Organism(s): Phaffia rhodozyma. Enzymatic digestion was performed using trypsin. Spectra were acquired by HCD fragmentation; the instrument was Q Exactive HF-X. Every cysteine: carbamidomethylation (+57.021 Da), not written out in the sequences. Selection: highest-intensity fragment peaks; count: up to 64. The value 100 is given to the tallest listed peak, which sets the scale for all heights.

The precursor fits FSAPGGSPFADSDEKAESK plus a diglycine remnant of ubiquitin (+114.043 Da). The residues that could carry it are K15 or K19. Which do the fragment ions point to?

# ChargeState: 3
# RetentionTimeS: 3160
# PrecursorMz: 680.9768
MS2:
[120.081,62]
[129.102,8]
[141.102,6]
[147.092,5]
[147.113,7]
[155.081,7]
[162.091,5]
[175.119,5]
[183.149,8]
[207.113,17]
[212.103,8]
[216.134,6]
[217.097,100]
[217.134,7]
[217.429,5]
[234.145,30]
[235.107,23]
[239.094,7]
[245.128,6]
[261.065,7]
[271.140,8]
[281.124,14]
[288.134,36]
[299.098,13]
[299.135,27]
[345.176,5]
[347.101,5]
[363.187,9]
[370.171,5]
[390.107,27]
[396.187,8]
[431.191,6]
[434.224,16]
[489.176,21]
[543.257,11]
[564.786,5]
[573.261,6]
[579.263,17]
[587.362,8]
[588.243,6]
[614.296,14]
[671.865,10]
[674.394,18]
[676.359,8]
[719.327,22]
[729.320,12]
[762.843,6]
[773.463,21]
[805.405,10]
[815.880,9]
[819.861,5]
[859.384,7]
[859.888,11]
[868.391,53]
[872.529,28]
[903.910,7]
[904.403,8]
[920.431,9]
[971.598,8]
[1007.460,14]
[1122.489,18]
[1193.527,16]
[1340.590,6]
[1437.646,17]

A modification at K15 accounts for y_2 at 234.145, y_3 at 363.187 and y_4 at 434.224, whereas one at K19 does not. FSAPGGSPFADSDEK(+114.04)AESK, with K15 as the site.

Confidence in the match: 99%
Fragment assignments: F immonium at 120.081; y_1-H2O at 129.102; y_1 at 147.113; int PG at 155.081; a_2 at 207.113; int PGG at 212.103; y_2-H2O at 216.134; b_2-H2O at 217.097; int PF-CO at 217.134; y_2 at 234.145; b_2 at 235.107; int PF at 245.128; b_3-H2O at 288.134; int PGGS at 299.135; y_3-H2O at 345.176; y_3 at 363.187; int PGGSP at 396.187; int PFAD at 431.191; y_4 at 434.224; int PGGSPF at 543.257; y_16+++ at 579.263; y_5 at 676.359; y_12++ at 719.327; y_13++ at 762.843; y_6 at 805.405; y_15++ at 819.861; y_16-H2O++ at 859.384; y_16-H2O++ isotope at 859.888; y_16++ at 868.391; y_17++ at 903.910; y_7 at 920.431; y_8 at 1007.460; y_9 at 1122.489; y_10 at 1193.527; y_11 at 1340.590; y_12 at 1437.646